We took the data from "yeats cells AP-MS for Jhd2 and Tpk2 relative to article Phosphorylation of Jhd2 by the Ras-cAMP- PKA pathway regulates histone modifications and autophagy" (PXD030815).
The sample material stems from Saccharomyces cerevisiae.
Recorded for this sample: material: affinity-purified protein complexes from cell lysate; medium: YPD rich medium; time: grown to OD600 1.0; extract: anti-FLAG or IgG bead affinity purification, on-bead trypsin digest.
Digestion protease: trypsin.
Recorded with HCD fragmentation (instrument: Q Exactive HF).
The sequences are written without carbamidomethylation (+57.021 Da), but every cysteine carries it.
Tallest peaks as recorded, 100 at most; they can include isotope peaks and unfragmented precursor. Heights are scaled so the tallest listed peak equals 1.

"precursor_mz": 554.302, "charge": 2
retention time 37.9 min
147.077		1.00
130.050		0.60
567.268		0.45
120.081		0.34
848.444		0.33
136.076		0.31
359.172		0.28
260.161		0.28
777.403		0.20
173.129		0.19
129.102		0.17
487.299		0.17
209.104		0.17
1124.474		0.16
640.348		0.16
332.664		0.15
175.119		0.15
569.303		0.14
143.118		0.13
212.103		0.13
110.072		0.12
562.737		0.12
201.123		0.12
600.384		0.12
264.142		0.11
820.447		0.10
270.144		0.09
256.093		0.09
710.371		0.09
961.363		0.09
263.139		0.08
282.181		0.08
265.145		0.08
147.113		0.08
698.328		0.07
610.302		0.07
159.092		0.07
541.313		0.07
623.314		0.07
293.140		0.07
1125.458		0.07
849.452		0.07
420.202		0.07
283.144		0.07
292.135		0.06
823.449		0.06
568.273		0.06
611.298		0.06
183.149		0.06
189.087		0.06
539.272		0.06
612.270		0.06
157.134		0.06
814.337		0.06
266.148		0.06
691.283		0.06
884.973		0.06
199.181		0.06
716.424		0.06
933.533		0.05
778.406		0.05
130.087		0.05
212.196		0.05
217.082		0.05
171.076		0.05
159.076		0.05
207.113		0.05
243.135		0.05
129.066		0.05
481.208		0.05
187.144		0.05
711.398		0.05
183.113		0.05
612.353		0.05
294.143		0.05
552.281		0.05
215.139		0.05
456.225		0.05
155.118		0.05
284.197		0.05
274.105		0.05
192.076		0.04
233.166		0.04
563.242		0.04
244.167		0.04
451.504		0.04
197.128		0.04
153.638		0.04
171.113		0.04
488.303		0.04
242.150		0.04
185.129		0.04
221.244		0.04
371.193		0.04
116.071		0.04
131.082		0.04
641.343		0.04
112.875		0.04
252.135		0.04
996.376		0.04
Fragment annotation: 147.077 -> y1, 260.161 -> y2, 209.104 -> b2, 420.202 -> b4, 567.268 -> b5, 332.664 -> b6++, 777.403 -> b7, 848.444 -> b8, 129.066 -> y1-H2O, 130.050 -> y1-NH3, 242.150 -> y2-H2O, 243.135 -> y2-NH3, 539.272 -> a5, 820.447 -> a8, 282.181 -> internal PIA, 359.172 -> internal PNF, 456.225 -> internal PNFP, 640.348 -> internal PNFPIA, 110.072 -> Imm-H, 120.081 -> Imm-F, 568.273 -> b5 isotope, 778.406 -> b7 isotope, 849.452 -> b8 isotope
Proposed peptide: AHPNFPIALQ
Assignment confidence: 0.99
PTMs: none
Molecular formula: C52H78N14O13
Calculated mass: 1106.5873 Da
Explained intensity: 46%
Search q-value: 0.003
Source protein: Fatty acid synthase subunit beta (FAS1, P07149)
Location: 722-731
Species: Saccharomyces cerevisiae
Precursor neutral mass: 1106.589 Da
Peptide ends: one end was not made by the enzyme